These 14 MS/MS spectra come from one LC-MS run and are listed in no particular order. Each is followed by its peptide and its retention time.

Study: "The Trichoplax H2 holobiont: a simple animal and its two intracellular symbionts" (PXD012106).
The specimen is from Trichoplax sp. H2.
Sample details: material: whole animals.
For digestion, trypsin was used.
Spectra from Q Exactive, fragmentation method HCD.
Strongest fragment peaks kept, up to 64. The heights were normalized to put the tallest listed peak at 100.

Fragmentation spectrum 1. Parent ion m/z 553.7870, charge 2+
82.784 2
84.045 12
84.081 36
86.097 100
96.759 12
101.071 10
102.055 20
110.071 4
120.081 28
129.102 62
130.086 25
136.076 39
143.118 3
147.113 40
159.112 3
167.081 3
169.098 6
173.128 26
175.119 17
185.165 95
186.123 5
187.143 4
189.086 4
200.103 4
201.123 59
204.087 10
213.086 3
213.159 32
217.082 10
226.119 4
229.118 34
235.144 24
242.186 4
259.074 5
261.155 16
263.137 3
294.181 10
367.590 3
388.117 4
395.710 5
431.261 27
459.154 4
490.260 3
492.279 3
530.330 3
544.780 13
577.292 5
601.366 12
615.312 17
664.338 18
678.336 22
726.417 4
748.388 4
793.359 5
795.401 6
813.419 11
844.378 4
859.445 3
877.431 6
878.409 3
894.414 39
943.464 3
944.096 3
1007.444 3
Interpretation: LVTDTSTVDR
Reliability: 0.99
Ion assignments: Imm-L/I at 86.097; y1 at 175.119; a2 at 185.165; b2 at 213.159; y4 at 490.260; prec-H2O 2+ at 544.780; y5 at 577.292; y6 at 678.336; y7 at 793.359; y8 at 894.414
Recorded at 68.3 min

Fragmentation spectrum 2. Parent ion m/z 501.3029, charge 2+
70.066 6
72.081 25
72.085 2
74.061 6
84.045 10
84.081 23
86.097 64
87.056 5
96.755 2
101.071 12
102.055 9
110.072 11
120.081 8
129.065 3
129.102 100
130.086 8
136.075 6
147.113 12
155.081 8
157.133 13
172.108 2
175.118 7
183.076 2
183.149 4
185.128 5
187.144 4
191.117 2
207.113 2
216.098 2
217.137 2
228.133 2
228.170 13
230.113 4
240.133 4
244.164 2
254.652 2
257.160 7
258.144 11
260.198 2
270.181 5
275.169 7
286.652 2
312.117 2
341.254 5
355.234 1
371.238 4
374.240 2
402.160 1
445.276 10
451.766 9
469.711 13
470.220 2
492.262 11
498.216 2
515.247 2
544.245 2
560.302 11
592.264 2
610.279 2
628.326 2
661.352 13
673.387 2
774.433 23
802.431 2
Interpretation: VKITDANIK
Reliability: 0.99
Ion assignments: Imm-V at 72.081; Imm-T at 74.061; Imm-K-NH3 at 84.081; Imm-L/I at 86.097; Imm-N at 87.056; y1-H2O at 129.102; y1-NH3 at 130.086; y1 at 147.113; b2 at 228.170; y2 at 260.198; b3 at 341.254; y3 at 374.240; internal TDAN at 402.160; y4 at 445.276; y8 2+ at 451.766; y5 at 560.302; y6 at 661.352; y7 at 774.433
Recorded at 60.0 min

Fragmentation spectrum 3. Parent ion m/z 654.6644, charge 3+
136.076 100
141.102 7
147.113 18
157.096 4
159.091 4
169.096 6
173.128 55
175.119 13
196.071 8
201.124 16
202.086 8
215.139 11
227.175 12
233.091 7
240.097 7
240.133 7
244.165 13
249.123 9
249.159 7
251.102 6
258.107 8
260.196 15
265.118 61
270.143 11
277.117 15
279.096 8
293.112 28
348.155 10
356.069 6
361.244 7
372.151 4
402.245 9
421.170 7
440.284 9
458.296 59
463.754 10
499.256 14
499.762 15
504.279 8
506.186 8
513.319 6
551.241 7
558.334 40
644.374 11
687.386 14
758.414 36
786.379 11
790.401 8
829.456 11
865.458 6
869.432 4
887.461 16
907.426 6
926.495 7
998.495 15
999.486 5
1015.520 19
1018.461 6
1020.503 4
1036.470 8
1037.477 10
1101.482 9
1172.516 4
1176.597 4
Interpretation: YDAVTHVYSPAAEGVQVR
Reliability: 0.99
Ion assignments: Imm-Y at 136.076; y1 at 175.119; internal AEG-H2O at 240.097; internal PAA at 240.133; a2 at 251.102; internal AEG at 258.107; b2 at 279.096; internal YSP at 348.155; y3 at 402.245; y9 2+ at 463.754; y5 at 558.334; y7 at 758.414; b7 at 786.379; y8 at 829.456; y9 at 926.495; b9-H2O at 1018.461; b9 at 1036.470; b9 13C at 1037.477; y11 at 1176.597
Probable co-eluting peptide: YEQENWPTLK, charge 2, m/z 654.31; its peaks: y1 at 147.113; y2 at 260.196; b2 at 293.112; y3 at 361.244; b3 at 421.170; y4 at 458.296; y5 at 644.374; y7 at 887.461; y8 at 1015.520
Recorded at 150.7 min

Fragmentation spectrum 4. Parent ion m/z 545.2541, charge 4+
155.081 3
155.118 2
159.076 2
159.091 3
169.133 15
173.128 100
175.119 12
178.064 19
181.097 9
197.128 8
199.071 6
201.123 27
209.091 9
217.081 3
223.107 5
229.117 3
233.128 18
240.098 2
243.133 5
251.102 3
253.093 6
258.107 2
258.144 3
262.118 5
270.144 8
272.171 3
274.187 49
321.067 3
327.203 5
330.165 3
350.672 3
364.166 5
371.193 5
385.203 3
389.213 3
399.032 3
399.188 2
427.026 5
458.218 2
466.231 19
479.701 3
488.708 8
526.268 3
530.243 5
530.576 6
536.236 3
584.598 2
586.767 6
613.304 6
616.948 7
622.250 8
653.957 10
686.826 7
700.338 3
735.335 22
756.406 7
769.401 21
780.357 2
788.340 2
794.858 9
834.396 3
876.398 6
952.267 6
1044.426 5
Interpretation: TVEPYSETVKDNDSSHDVR
Reliability: 0.99
Ion assignments: a2 at 173.128; y1 at 175.119; internal SE-H2O at 199.071; b2 at 201.123; internal SE at 217.081; internal YS-CO at 223.107; internal VE at 229.117; internal YS at 251.102; internal HD at 253.093; y2 at 274.187; b3 at 330.165; y6 2+ at 350.672; y3 at 389.213; y12 3+ at 458.218; y4 at 526.268; y14 3+ at 530.243; y14 3+ 13C at 530.576; y15 3+ at 584.598; y10 2+ at 586.767; y5 at 613.304; y16 3+ at 616.948; y12 2+ at 686.826; y6 at 700.338; b7-H2O at 788.340; y14 2+ at 794.858; y15 2+ at 876.398; y9 at 1044.426
Recorded at 65.7 min

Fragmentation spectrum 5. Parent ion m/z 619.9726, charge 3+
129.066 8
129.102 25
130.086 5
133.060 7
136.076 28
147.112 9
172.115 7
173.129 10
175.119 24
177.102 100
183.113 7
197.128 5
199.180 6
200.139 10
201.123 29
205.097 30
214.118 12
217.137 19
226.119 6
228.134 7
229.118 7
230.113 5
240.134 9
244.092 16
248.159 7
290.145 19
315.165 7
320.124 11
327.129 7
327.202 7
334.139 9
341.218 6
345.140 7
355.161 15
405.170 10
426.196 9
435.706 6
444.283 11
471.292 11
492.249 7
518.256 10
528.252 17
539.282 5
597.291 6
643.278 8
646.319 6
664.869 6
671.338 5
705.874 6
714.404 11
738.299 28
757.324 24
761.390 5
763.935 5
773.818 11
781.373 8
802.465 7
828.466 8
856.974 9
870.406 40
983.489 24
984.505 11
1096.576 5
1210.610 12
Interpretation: GFDQTVNLILNDSHER
Reliability: 0.99
Ion assignments: y1 at 175.119; a2 at 177.102; b2 at 205.097; internal TVN at 315.165; b3 at 320.124; internal DQT-H2O at 327.129; internal VNL at 327.202; internal NLI at 341.218; internal DQT at 345.140; y7 2+ at 435.706; y8 2+ at 492.249; y4 at 528.252; y5 at 643.278; y12 2+ at 705.874; y6 at 757.324; y13-NH3 2+ at 761.390; y7 at 870.406; y8 at 983.489; y9 at 1096.576; y10 at 1210.610
Recorded at 389.9 min

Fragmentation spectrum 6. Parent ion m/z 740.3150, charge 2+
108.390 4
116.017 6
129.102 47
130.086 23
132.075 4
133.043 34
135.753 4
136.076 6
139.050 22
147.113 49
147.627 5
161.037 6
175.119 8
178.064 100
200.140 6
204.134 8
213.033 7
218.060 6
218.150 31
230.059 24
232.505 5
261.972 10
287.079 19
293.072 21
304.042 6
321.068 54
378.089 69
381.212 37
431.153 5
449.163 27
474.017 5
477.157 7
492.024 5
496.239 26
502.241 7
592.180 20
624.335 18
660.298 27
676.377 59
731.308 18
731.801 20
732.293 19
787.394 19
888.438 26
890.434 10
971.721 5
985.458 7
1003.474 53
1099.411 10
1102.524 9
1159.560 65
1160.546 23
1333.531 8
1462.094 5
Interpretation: C(+57.02)C(+57.02)GVDTYKDYAK
Reliability: 0.99
Ion assignments: y1-H2O at 129.102; y1-NH3 at 130.086; a1 at 133.043; Imm-Y at 136.076; y1 at 147.113; y2-H2O at 200.140; internal C(+57.02)G at 218.060; y2 at 218.150; a2 at 293.072; b2 at 321.068; b3 at 378.089; y3 at 381.212; a4 at 449.163; b4 at 477.157; y4 at 496.239; y8 2+ at 502.241; b5 at 592.180; y5 at 624.335; y11 2+ at 660.298; prec-H2O 2+ at 731.308; prec-NH3 2+ at 731.801; y6 at 787.394; y7 at 888.438; y8-H2O at 985.458; y8 at 1003.474; b9 at 1099.411; y10 at 1159.560
Recorded at 70.4 min

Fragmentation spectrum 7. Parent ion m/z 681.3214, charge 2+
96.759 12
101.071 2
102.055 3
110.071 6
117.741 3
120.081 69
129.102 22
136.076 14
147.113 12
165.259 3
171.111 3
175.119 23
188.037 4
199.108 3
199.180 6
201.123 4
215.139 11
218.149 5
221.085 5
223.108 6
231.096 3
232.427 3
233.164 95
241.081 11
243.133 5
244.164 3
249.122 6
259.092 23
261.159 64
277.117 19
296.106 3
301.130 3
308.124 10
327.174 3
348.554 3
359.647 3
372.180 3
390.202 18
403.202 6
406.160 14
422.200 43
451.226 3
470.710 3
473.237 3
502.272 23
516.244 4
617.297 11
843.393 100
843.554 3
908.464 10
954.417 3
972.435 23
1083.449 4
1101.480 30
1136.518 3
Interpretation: LFEEPEDVNNR
Reliability: 0.99
Ion assignments: Imm-E at 102.055; Imm-F at 120.081; y1 at 175.119; internal EE-CO at 231.096; a2 at 233.164; internal EE-H2O at 241.081; internal FE-CO at 249.122; internal EE at 259.092; b2 at 261.159; internal FE at 277.117; b3 at 390.202; y3 at 403.202; internal FEE at 406.160; y7 2+ at 422.200; y4 at 502.272; y5 at 617.297; y7 at 843.393; y8-H2O at 954.417; y8 at 972.435; y9 at 1101.480
Recorded at 119.5 min

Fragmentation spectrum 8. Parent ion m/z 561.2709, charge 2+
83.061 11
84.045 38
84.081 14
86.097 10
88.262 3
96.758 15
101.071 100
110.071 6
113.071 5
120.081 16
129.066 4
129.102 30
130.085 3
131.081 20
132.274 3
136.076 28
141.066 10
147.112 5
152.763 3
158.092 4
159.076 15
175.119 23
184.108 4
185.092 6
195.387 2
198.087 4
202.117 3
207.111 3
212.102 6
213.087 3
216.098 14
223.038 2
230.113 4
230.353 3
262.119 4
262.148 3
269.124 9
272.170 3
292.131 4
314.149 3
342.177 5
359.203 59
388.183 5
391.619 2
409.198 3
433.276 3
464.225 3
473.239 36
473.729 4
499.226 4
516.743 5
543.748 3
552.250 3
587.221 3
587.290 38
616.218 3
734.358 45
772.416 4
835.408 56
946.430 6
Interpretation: ASQTFNNPSR
Reliability: 0.99
Ion assignments: Imm-Q-NH3 at 84.045; Imm-Q at 101.071; Imm-F at 120.081; a2 at 131.081; b2-H2O at 141.066; y1-NH3 at 158.092; b2 at 159.076; y1 at 175.119; internal NP-CO at 184.108; internal PS at 185.092; internal SQ-H2O at 198.087; internal QT-CO at 202.117; internal NP at 212.102; internal SQ at 216.098; internal QT at 230.113; internal FN at 262.119; y2 at 262.148; b3-H2O at 269.124; y3-NH3 at 342.177; y3 at 359.203; b4 at 388.183; y7-H2O 2+ at 409.198; y9-H2O 2+ at 516.743; y5 at 587.290; y6 at 734.358; y7 at 835.408; y8-NH3 at 946.430
Recorded at 45.3 min

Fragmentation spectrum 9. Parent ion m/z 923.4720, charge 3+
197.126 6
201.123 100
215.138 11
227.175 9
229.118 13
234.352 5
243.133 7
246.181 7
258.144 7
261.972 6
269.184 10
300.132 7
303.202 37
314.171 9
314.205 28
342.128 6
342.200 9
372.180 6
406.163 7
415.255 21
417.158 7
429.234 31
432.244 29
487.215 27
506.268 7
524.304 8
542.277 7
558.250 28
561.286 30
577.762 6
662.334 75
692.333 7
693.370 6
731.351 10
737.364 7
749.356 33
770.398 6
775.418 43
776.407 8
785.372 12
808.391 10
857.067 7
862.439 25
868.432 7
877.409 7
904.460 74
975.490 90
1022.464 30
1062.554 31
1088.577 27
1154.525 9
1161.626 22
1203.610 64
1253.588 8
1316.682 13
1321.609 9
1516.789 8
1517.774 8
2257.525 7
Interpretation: SILTDSGGYQMVSLLDLAEITEEGVK
Reliability: 0.99
Ion assignments: internal LT-H2O at 197.126; b2 at 201.123; internal LT at 215.138; internal IL at 227.175; internal LD at 229.118; internal EI at 243.133; y2 at 246.181; y3 at 303.202; internal LAE at 314.171; b3 at 314.205; internal LLD at 342.200; b4 at 415.255; internal TEEG at 417.158; internal SLLD at 429.234; y4 at 432.244; y5 at 561.286; y6 at 662.334; b8 at 731.351; y7 at 775.418; y8 at 904.460; y9 at 975.490; b10 at 1022.464; y10 at 1088.577; y11 at 1203.610; y12 at 1316.682; b13-H2O at 1321.609; y14 at 1516.789
Recorded at 420.6 min

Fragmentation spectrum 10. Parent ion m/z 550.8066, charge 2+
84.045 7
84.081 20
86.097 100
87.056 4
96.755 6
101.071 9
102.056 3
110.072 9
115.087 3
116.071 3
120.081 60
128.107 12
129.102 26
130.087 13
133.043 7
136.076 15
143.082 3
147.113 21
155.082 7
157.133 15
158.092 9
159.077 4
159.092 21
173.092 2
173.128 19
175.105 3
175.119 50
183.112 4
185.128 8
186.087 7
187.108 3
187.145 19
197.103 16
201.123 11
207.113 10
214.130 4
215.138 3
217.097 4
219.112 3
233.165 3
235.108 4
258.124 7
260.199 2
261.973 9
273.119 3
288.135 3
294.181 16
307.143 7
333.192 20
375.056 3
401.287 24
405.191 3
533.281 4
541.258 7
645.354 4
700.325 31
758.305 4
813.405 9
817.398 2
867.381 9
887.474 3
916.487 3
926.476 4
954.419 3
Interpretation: GRIEEDLIR
Reliability: 0.99
Ion assignments: Imm-E-H2O at 84.045; Imm-L/I at 86.097; Imm-E at 102.056; y1-NH3 at 158.092; y1 at 175.119; b2-NH3 at 197.103; b2 at 214.130; y3 at 401.287; y5 at 645.354; b6 at 700.325; b7 at 813.405; y7 at 887.474
Recorded at 89.6 min

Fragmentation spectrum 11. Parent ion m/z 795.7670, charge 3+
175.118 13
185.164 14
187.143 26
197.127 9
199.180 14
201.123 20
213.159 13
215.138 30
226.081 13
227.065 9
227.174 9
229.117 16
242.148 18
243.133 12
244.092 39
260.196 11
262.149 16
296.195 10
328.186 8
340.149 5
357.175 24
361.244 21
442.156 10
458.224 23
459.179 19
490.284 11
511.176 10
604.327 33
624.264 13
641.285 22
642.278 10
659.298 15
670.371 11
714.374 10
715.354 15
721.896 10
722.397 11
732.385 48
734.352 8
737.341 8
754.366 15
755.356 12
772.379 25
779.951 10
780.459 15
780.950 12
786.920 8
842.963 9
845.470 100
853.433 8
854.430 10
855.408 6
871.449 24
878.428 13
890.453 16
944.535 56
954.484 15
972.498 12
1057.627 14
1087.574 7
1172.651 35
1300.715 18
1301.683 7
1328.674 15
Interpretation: SGENASLLVTLQDLVLQNETLK
Reliability: 0.99
Ion assignments: internal LV-CO at 185.164; internal TL-CO at 187.143; internal TL-H2O at 197.127; internal LL-CO at 199.180; internal SL at 201.123; internal LV at 213.159; internal TL at 215.138; internal EN-H2O at 226.081; internal LL at 227.174; internal DL at 229.117; internal LQ at 242.148; internal EN at 244.092; y2 at 260.196; internal DLV at 328.186; internal LQD at 357.175; y3 at 361.244; b5-NH3 at 442.156; internal TLQD at 458.224; b5 at 459.179; y4 at 490.284; y5 at 604.327; b7-H2O at 641.285; b7-NH3 at 642.278; b7 at 659.298; y6-H2O at 714.374; y6-NH3 at 715.354; y6 at 732.385; b8-H2O at 754.366; b8-NH3 at 755.356; b8 at 772.379; y7 at 845.470; b9-H2O at 853.433; b9-NH3 at 854.430; b9 at 871.449; y8 at 944.535; b10-H2O at 954.484; b10 at 972.498; y9 at 1057.627; y10 at 1172.651; y11 at 1300.715; b13 at 1328.674
Recorded at 418.4 min

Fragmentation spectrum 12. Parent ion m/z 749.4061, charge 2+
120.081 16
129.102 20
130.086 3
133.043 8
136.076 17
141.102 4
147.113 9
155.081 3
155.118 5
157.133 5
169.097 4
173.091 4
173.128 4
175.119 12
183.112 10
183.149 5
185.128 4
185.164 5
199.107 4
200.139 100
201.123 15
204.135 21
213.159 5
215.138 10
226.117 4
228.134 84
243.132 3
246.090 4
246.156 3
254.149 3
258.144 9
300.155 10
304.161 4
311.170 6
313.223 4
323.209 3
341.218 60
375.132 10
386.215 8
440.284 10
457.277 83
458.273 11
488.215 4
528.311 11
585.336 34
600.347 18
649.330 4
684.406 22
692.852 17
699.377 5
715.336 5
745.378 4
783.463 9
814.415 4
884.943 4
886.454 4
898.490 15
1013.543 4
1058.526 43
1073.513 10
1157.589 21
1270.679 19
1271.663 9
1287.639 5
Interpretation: NILVC(+57.02)DVVGAPGVGK
Reliability: 0.99
Ion assignments: y1-H2O at 129.102; y1-NH3 at 130.086; Imm-C(cam) at 133.043; internal AP-CO at 141.102; y1 at 147.113; internal PG at 155.081; internal AP at 169.097; internal LV-CO at 185.164; a2 at 200.139; y2 at 204.135; internal LV at 213.159; internal GAP at 226.117; b2 at 228.134; internal PGV at 254.149; internal PGVG at 311.170; a3 at 313.223; b3-H2O at 323.209; b3 at 341.218; internal VC(+57.02)D at 375.132; b4 at 440.284; y5 at 457.277; internal LVC(+57.02)D at 488.215; y6 at 528.311; y7 at 585.336; y8 at 684.406; b6 at 715.336; y9 at 783.463; b7 at 814.415; y10 at 898.490; y11 at 1058.526; y12 at 1157.589; y13 at 1270.679
Recorded at 218.6 min

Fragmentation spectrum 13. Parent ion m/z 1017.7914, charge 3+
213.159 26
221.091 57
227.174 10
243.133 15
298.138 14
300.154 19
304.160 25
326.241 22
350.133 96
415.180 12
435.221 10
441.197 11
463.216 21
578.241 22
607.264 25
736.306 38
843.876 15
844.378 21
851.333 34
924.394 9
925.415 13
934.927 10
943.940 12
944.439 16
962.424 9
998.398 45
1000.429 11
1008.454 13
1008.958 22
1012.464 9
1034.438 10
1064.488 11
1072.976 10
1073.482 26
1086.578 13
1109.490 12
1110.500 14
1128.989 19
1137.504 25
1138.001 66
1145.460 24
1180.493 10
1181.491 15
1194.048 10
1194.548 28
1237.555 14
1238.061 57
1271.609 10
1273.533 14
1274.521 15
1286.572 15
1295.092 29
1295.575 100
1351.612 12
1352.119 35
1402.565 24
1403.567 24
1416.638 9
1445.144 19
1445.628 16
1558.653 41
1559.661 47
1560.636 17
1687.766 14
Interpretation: YGELDSIEEESLKGVEQFFDESSEER
Reliability: 0.99
Ion assignments: b2 at 221.091; internal EL at 243.133; internal GEL at 300.154; y2 at 304.160; b3 at 350.133; internal GELD at 415.180; a4 at 435.221; b4 at 463.216; b5 at 578.241; y5 at 607.264; y6 at 736.306; y14 2+ at 843.876; y14 2+ 13C at 844.378; y7 at 851.333; y16-H2O 2+ at 934.927; y16 2+ at 943.940; y16 2+ 13C at 944.439; y8 at 998.398; y17 2+ at 1008.454; y17 2+ 13C at 1008.958; y18 2+ at 1072.976; y19-NH3 2+ at 1128.989; y19 2+ at 1137.504; y19 2+ 13C at 1138.001; y9 at 1145.460; y20 2+ at 1194.048; y20 2+ 13C at 1194.548; y21 2+ at 1237.555; y10 at 1273.533; y23 2+ at 1351.612; y23 2+ 13C at 1352.119; y11 at 1402.565; y11 13C at 1403.567; y13 at 1558.653; y13 13C at 1559.661
Recorded at 415.7 min

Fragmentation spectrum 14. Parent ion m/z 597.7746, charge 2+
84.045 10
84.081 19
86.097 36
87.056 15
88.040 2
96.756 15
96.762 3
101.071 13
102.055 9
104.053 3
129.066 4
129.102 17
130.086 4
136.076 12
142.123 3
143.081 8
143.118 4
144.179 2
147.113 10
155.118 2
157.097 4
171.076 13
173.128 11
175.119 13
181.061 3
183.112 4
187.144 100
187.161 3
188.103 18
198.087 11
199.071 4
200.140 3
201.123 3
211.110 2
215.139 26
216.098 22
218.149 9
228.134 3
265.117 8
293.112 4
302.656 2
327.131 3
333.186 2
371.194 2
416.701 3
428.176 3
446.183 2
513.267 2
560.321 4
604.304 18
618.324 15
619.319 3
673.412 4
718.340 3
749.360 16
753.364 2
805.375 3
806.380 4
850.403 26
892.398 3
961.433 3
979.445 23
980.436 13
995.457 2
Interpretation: NTETMSENLR
Reliability: 0.99
Ion assignments: Imm-E-H2O at 84.045; Imm-L/I at 86.097; a1 at 87.056; Imm-E at 102.055; Imm-M at 104.053; y1 at 175.119; a2 at 188.103; b2-H2O at 198.087; b2-NH3 at 199.071; b2 at 216.098; b3-H2O at 327.131; y7-H2O 2+ at 416.701; b4-H2O at 428.176; b4 at 446.183; y5 at 618.324; y6 at 749.360; y7 at 850.403; y8-H2O at 961.433; y8 at 979.445
Recorded at 62.8 min